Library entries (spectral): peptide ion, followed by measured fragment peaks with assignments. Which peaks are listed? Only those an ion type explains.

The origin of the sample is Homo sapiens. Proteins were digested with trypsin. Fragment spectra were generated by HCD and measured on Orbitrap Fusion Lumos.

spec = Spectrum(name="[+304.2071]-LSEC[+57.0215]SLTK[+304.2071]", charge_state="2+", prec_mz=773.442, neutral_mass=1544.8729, mz=np.array([305.214,359.102,377.111,390.303,418.298,451.320,505.330,552.367,606.378,616.364,634.372,665.450,752.483,766.409,794.402,853.439,863.424,881.434,912.512,966.523,976.507,994.517,1023.543,1041.556,1067.567,1077.553,1095.564,1128.587]), height=np.array([90,5,10,49,92,100,30,76,12,10,44,23,26,21,45,17,20,67,31,30,16,45,9,10,8,8,31,49]), ion=["cleaved tag","int. SEC[+57.0215]-H2O","int. SEC[+57.0215]","a1+","b1+","y1+","b2+","y2+","a3+","b3-H2O+","b3+","y3+","y4+","a4+","b4+","a5+","b5-H2O+","b5+","y5+","a6+","b6-H2O+","b6+","y6-H2O+","y6+","a7+","b7-H2O+","b7+","y7+"])
P(correct): 0.99

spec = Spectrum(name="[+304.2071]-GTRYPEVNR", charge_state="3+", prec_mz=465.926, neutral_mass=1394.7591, mz=np.array([136.075,158.092,175.118,272.134,289.160,305.214,307.666,310.195,326.169,362.235,371.204,388.229,391.727,440.256,460.251,463.283,504.774,517.271,554.309,597.298,602.357,614.324,765.420,777.386,1017.510]), height=np.array([41,15,60,15,6,18,13,23,6,12,7,35,16,5,5,10,36,22,9,14,33,100,10,39,5]), ion=["immonium Y","y1-NH3+","y1+","y2-NH3+","y2+","cleaved tag","y5++","b3++","int. PEV","b1+","y3-NH3+","y3+","b4++","b5++","p-NH3+++","b2+","b6++","y4+","b7++","y5-NH3+","b3-NH3+","y5+","b4-NH3+","y6+","y8-NH3+"])
P(correct): 0.99

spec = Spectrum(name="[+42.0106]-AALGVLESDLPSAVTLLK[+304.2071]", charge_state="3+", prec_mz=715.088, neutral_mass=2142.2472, mz=np.array([157.097,167.081,185.092,185.128,187.144,201.123,215.138,238.118,242.149,243.133,254.149,256.129,270.180,272.160,298.175,305.214,314.097,316.149,327.202,330.165,332.108,337.186,341.218,355.197,399.223,426.270,445.192,451.319,454.265,456.244,564.403,566.865,567.349,569.328,677.487,696.392,760.522,778.534,859.592,877.601,880.436,948.639,993.520,1035.670,1114.713,1132.722]), height=np.array([2,3,16,2,4,1,4,6,5,5,1,7,16,1,41,3,2,3,6,2,5,1,1,100,2,2,4,57,28,3,58,3,6,4,17,1,1,30,1,10,2,3,1,3,2,16]), ion=["a2+","b2-H2O+","b2+","int. AL","int. TL-CO","int. VT","int. TL","int. PSA-H2O","int. ALG","int. LE","int. AVT-H2O","int. PSA","a3+","int. AVT","b3+","cleaved tag","int. ESD-H2O","int. SDL","a4+","int. LES","int. ESD","b4-H2O+","int. ALGV","b4+","int. GVLE","a5+","int. LESD","y1+","b5+","int. PSAVT","y2+","y8++","b6+","int. PSAVTL","y3+","b7+","y4-H2O+","y4+","y5-H2O+","y5+","b9-H2O+","y6+","b10-H2O+","y7+","y8-H2O+","y8+"])
P(correct): 0.99

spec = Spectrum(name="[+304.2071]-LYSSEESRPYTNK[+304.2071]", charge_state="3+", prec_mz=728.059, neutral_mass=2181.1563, mz=np.array([136.075,305.213,390.303,418.297,451.318,463.766,553.365,565.363,581.360,585.331,628.823,649.849,666.410,668.390,801.405,829.469,882.936,884.465,926.523,995.503,1239.611,1256.638,1601.805,1764.859]), height=np.array([21,79,46,100,51,13,13,27,36,68,38,16,36,19,25,20,60,31,97,19,19,16,20,34]), ion=["immonium Y","cleaved tag","a1+","b1+","y1+","y5++","a2+","y2+","b2+","y7++","b8++","y8++","y3+","b3+","y11++","y4+","y12++","b5+","y5+","b6-H2O+","b8-NH3+","b8+","y11+","y12+"])
P(correct): 0.99

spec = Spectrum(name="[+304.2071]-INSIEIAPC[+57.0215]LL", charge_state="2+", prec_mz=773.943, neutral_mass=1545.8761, mz=np.array([141.102,169.097,202.082,215.138,230.095,243.133,245.185,246.126,258.090,274.121,305.214,329.127,371.174,387.205,390.303,405.215,418.298,442.211,502.268,532.340,573.305,591.377,601.361,619.372,704.462,714.446,732.456,833.503,843.486,844.472,861.498,946.586,957.555,974.581,1017.622,1028.587,1045.617]), height=np.array([2,2,1,2,25,2,3,9,65,9,4,8,25,2,7,7,18,3,22,11,3,3,7,28,9,4,22,6,2,3,100,7,2,36,2,2,32]), ion=["int. AP-CO","int. AP","int. NS","int. IE-CO","int. PC[+57.0215]-CO","int. IE","y2+","int. C[+57.0215]L-CO","int. PC[+57.0215]","int. C[+57.0215]L","cleaved tag","int. APC[+57.0215]","int. PC[+57.0215]L","y3-H2O+","a1+","y3+","b1+","int. IAPC[+57.0215]","y4+","b2+","y5+","a3+","b3-H2O+","b3+","a4+","b4-H2O+","b4+","a5+","b5-H2O+","b5-NH3+","b5+","a6+","b6-NH3+","b6+","a7+","b7-NH3+","b7+"])
P(correct): 0.99

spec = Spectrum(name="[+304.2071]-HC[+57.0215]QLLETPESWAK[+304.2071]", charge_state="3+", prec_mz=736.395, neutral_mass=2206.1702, mz=np.array([159.091,199.107,221.640,227.102,243.133,246.123,274.118,289.096,296.123,301.655,305.214,310.139,314.134,328.149,344.181,346.209,356.680,365.684,402.179,413.220,413.713,414.278,422.226,442.273,451.319,478.768,502.279,505.330,522.356,543.289,574.308,584.808,593.812,602.303,702.367,708.435,730.361,795.467,815.450,843.445,906.499,924.509,928.534,956.529,1003.555,1021.561,1057.577,1085.571,1122.608,1168.609,1186.619,1251.640]), height=np.array([6,12,2,14,2,3,2,5,5,12,10,2,10,2,2,2,2,100,3,2,2,8,54,26,37,8,2,2,43,8,5,3,3,20,5,18,22,21,8,22,3,7,3,13,2,23,2,13,3,6,5,2]), ion=["immonium W","int. TP","b1++","int. PE","int. LE","int. SW-CO","int. SW","int. C[+57.0215]Q","int. PES-H2O","b2++","cleaved tag","int. ETP-H2O","int. PES","int. ETP","int. LET","y3-NH3++","b3-H2O++","b3++","int. C[+57.0215]QL","b4-H2O++","b4-NH3++","a1+","b4++","b1+","y1+","b5++","y6-H2O++","y2-NH3+","y2+","b6++","a2+","b7-H2O++","b7++","b2+","a3+","y3+","b3+","y4+","a4+","b4+","y5-H2O+","y5+","a5+","b5+","y6-H2O+","y6+","a6+","b6+","y7+","b7-H2O+","b7+","y8+"])
P(correct): 0.99